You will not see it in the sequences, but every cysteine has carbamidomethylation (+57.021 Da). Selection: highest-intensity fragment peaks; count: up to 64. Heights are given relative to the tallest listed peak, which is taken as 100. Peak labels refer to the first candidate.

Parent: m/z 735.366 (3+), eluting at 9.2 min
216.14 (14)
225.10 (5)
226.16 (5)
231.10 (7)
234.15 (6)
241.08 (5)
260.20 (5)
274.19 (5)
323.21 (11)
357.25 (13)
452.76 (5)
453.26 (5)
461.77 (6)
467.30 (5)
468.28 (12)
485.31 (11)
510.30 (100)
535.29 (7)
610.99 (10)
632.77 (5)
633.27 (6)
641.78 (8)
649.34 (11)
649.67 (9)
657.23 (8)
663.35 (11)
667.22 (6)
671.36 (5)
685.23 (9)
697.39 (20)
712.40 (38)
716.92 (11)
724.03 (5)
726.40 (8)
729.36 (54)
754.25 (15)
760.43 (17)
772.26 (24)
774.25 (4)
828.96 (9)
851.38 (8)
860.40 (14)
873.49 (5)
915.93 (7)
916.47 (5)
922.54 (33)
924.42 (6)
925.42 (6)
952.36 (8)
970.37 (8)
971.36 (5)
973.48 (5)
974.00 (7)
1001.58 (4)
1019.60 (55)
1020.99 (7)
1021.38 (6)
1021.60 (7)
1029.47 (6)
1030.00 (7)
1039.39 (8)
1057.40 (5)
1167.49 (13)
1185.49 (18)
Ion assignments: nothing assigned
Ranked matches: unidentified
Observed mass: 2203.076 Da

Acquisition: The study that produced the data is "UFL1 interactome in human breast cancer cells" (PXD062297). The sample comes from Homo sapiens. Recorded for this sample: strain: MDA-MB-231; material: cells; genotype: stable expression of Flag-UFL1; treatment: MG132; anti-Flag pull-down of Flag-UFL1; time: 6 h MG132; extract: anti-Flag immunoprecipitate, in-gel tryptic digest. Proteins were proteolysed with trypsin. Fragment spectra were generated by HCD and measured on Q Exactive.